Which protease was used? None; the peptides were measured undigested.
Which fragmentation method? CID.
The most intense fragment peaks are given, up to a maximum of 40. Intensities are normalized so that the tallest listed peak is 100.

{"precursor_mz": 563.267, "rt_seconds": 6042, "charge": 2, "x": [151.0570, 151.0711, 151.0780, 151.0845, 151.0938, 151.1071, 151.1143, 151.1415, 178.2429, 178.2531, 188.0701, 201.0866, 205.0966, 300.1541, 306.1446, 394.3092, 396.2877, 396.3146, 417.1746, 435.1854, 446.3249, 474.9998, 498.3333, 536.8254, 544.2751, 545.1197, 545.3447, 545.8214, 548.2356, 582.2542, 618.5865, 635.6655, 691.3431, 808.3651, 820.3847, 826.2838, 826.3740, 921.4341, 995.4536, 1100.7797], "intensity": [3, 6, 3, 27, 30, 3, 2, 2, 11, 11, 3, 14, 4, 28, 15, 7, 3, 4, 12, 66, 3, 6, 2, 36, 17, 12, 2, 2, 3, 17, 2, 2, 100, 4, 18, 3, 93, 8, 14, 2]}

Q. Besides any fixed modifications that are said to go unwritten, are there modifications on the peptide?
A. No, none.

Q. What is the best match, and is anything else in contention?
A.
- AEVPFFETW - secure

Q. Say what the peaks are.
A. {"b(2)": 201.0866, "y(1)": 205.0966, "b(3)": 300.1541, "y(2)": 306.1446, "y(3)-H2O": 417.1746, "y(3)": 435.1854, "b(5)": 544.2751, "y(4)": 582.2542, "b(6)": 691.3431, "y(6)-H2O": 808.3651, "b(7)": 820.3847, "y(6)": 826.3740, "b(8)": 921.4341}